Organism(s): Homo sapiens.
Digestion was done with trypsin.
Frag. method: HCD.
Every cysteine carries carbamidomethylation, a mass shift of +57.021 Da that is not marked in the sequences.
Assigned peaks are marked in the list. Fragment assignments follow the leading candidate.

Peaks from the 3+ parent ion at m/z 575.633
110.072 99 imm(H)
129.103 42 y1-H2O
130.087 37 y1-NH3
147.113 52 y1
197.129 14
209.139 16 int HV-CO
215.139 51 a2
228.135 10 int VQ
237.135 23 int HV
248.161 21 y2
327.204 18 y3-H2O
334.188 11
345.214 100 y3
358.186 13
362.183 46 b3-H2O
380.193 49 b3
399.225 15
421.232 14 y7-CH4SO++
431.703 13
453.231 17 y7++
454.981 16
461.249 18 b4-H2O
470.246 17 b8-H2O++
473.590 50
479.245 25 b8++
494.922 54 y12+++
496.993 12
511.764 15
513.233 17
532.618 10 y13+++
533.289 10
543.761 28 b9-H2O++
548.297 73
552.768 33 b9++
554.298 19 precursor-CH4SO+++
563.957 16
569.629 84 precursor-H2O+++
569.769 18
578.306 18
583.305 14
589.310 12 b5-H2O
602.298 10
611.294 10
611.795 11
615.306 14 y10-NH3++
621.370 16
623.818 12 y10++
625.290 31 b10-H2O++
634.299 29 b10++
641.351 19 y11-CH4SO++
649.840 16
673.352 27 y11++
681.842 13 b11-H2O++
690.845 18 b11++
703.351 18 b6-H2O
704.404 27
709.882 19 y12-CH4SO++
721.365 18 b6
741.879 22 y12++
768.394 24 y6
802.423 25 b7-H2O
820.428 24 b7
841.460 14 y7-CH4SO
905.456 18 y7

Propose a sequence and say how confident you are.
ELHVQNVHM[Oxidation]YLPTK (almost certain)